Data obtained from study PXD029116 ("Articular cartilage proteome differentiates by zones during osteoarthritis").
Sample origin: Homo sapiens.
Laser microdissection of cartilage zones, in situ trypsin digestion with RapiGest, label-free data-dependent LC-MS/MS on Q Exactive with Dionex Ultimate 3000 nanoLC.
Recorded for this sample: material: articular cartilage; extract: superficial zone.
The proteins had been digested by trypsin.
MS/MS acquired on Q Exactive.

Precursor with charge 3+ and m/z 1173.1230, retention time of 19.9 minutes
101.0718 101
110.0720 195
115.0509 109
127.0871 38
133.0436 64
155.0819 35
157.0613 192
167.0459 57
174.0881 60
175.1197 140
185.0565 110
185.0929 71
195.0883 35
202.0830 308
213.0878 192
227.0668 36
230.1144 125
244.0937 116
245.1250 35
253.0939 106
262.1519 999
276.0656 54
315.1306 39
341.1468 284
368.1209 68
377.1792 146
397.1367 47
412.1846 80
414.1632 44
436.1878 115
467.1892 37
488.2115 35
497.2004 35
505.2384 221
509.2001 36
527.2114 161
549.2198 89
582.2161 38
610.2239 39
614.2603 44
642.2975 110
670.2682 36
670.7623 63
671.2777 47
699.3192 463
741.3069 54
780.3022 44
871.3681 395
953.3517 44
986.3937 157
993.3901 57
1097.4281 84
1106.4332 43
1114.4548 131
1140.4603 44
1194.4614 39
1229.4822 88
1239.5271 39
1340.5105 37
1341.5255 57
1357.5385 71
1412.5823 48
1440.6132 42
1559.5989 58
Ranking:
1. SNPDQADVDHDFVGDAC[+57.0215]DSDQDQDGDGHQDSR - high, 99%
Molecular formula: C136H197N45O64S
Monoisotopic mass: 3516.3265 Da
Precursor error: +5.9 ppm
Bonds covered: 18 of 31
Neutral mass: 3516.347 Da
Residues whose order the peaks leave open: S1-N2, P3-D4, Q5-D11, G14-D15, A16-D18, S19-D20, G25-D26
Peak annotations: 262.15 y2, 699.32 y6, 871.37 y8, 202.08 b2, 341.15 int(PDQ), 505.24 y4, 110.07 immonium H, 213.09 int(PD), 527.21 int(PDQAD), 986.39 y9, 377.18 y3, 175.12 y1, 1114.45 y10, 244.09 int(DQ), 436.19 y8(2+), 185.06 b2-NH3, 642.30 y5, 253.09 int(DH), 101.07 immonium Q, 549.22 y10-NH3(2+), 1229.48 y11, 1097.43 y10-NH3, 412.18 int(PDQA), 1357.54 y12, 185.09 int(PD-CO), 368.12 int(DHD), 133.04 immonium C(cam), 670.76 y12-NH3(2+), 174.09 a2, 1559.60 y14, 1341.53 y12-NH3 isotope, 276.07 int(C[+57.0215]D), 671.28 b12(2+), 397.14 b4-NH3, 953.35 y17(2+), 414.16 b4, 780.30 y14(2+), 1440.61 b13, 1194.46 b11, 315.13 int(DQA), 467.19 int(DVDH), 1340.51 y12-NH3, 670.27 y12-H2O(2+), 488.21 y4-NH3, 195.09 int(GH), 245.13 y2-NH3